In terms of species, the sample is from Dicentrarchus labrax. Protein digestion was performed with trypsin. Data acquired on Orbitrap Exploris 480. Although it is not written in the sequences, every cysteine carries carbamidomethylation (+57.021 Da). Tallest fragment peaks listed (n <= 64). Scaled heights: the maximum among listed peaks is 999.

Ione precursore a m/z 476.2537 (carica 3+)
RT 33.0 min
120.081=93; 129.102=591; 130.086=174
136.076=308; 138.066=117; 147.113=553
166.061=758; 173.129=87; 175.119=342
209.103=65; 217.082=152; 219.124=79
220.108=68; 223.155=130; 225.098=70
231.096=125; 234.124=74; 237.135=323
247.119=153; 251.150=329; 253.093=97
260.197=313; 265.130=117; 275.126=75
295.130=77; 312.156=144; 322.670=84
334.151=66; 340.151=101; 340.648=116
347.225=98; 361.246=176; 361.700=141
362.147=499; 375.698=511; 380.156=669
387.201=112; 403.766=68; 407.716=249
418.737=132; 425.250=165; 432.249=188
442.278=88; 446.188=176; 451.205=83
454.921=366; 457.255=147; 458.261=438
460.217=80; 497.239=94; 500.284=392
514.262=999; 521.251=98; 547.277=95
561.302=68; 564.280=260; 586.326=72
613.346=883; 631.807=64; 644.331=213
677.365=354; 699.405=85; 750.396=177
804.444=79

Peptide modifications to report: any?
Yes. What should be reported: oxidation on M9.

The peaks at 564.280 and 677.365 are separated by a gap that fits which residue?
It works out to 113.085, which fits leucine or isoleucine (L/I) (residue mass 113.084).

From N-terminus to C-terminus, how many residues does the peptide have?
11 residues long.

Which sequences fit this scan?
RIEDVHLLM(ox)ER
Posterior probability: 99%

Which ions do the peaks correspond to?
514.26,b4
375.70,b6++
500.28,y4-CH4SO
454.92,precursor-CH4SO+++
677.37,y5
175.12,y1
564.28,y4
407.72,y6++
750.40,b6
425.25,y7-CH4SO++
457.26,y7++
387.20,y3-CH4SO
497.24,b4-NH3

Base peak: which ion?
The signal at m/z 514.262 is annotated b4: the first 4 residues (RIED), charge 1+.